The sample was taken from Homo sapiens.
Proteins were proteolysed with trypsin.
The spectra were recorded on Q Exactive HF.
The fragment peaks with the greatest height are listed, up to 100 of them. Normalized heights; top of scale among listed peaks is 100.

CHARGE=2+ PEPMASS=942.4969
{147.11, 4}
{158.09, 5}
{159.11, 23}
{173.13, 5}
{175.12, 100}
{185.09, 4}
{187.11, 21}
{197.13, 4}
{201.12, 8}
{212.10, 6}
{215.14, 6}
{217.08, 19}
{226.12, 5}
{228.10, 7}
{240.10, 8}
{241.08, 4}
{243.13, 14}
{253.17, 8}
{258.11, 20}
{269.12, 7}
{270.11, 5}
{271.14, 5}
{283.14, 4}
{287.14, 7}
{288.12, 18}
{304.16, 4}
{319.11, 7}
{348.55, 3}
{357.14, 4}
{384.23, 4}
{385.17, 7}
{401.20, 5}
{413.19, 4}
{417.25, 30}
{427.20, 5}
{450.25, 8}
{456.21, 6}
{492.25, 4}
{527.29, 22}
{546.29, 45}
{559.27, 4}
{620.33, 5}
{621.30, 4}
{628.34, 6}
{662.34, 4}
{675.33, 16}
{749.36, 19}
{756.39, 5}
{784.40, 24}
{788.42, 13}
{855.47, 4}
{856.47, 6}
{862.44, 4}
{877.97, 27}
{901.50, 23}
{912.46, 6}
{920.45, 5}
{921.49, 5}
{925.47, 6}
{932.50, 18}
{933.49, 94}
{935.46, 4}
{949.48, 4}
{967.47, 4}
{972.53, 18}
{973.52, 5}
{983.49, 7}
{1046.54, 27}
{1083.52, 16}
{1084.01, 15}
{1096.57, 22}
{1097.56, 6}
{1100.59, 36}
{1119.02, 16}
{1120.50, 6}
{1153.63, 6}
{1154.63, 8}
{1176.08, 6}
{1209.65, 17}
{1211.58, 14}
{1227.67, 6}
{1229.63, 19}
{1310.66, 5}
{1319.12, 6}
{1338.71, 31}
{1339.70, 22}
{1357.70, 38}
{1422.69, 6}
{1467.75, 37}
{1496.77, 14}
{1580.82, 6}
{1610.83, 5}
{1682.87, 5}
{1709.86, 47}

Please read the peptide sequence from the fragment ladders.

Precursor (2+) at m/z 942.4969: neutral mass 1882.979 Da.

The y-ion series, read from the C-terminus, with a start of 19.018 (water plus a proton):
y1 175.12: +156.10 = R
y2 304.16: +129.04 = E
y3 417.25: +113.09 = L/I
y4 546.29: +129.04 = E
y5 675.33: +129.04 = E
y6 788.42: +113.09 = L/I
y7 901.50: +113.08 = L/I
y8 972.53: +71.03 = A
y9 1100.59: +128.06 = Q
y10 1229.63: +129.04 = E
y11 1357.70: +128.07 = Q
Gap from the last y ion to MH+: 526.29 = residues left unassigned

Here is the b series, read from the N-terminus and starting from a proton (1.007):
b2 258.11: +257.10 = maybe A + W, or C(+57.02) + P, or E + Q; order not shown
b4 527.29: +269.18 = maybe L/I + R; order not shown
b6 784.40: +257.11 = maybe A + W, or E + Q; order not shown
b7 912.46: +128.06 = Q
b8 983.49: +71.03 = A
b9 1096.57: +113.08 = L/I
b10 1209.65: +113.08 = L/I
b11 1338.71: +129.06 = E
b12 1467.75: +129.04 = E
b13 1580.82: +113.07 = L/I
b14 1709.86: +129.04 = E
Going from the last b ion to the whole peptide (MH+ minus water): 156.12 = R

These steps get as far as [257.10][269.18]QEQALLEELER, leaving the gaps open. L stands for leucine or isoleucine, which have the same mass.

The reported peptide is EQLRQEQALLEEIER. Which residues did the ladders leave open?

257.10: EQ, 257.101 by calculation
269.18: LR, 269.185 by calculation
Peptide mass: 1882.975 Da (calculated).

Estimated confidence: 99%
Peak assignments: [(158.09, "y1-NH3"), (175.12, "y1"), (215.14, "int LE-CO"), (240.10, "b2-H2O"), (241.08, "b2-NH3"), (243.13, "int LE"), (258.11, "b2"), (287.14, "y2-NH3"), (304.16, "y2"), (417.25, "y3"), (492.25, "b8^2"), (527.29, "b4"), (546.29, "y4"), (675.33, "y5"), (784.40, "b6"), (788.42, "y6"), (877.97, "y14^2"), (901.50, "y7"), (912.46, "b7"), (933.49, "p-H2O^2"), (972.53, "y8"), (983.49, "b8"), (1096.57, "b9"), (1100.59, "y9"), (1209.65, "b10"), (1229.63, "y10"), (1338.71, "b11"), (1339.70, "y11-H2O"), (1357.70, "y11"), (1467.75, "b12"), (1496.77, "y12-NH3"), (1580.82, "b13"), (1709.86, "b14")]